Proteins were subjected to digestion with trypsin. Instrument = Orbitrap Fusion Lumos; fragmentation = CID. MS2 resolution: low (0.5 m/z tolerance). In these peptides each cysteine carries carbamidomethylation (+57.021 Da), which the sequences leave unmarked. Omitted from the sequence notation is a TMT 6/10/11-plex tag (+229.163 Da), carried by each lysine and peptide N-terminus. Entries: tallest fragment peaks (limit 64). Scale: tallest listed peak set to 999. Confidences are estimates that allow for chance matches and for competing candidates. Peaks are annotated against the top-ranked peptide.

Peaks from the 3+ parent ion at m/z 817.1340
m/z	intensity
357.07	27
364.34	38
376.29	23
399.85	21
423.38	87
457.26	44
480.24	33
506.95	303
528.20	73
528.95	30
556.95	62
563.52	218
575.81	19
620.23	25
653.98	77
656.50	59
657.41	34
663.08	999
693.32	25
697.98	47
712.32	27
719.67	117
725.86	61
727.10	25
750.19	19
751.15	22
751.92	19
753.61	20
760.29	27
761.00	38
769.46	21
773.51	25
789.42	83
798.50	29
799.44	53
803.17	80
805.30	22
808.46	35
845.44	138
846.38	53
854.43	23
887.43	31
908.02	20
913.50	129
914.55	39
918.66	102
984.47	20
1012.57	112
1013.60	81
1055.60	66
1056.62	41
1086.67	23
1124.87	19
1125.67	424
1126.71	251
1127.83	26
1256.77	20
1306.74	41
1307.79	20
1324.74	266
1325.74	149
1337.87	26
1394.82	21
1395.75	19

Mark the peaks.
376.29 y(1) +K; 845.44 y(5); 423.38 y(5)^2; 1055.60 y(7) +PL; 556.95 y(8)^2 +G; 1324.74 y(10) +PD; 663.08 y(10)^2; 719.67 y(11)^2 +L; 656.50 b(4); 798.50 b(6) +AA; 913.50 b(7) +D; 1012.57 b(8) +V; 506.95 b(8)^2; 1125.67 b(9) +L; 563.52 b(9)^2; 1337.87 b(11) +PD; 1394.82 b(12) +G; 697.98 b(12)^2; 803.17 b(14)^2 +PL; 846.38 y(5) isotope; 914.55 b(7) isotope; 1013.60 b(8) isotope; 1056.62 y(7) isotope; 1126.71 b(9) isotope; 1325.74 y(10) isotope; 1395.75 b(12) isotope

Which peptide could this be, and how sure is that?
* TVLIAADVLPDGPLPQDEK, confident, 99%

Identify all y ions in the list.
y1, y5, y7, y8, y10 and y11.

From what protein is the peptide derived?
Coiled-coil domain-containing protein 134 (Ccdc134, Q5M862), residues 82 to 100.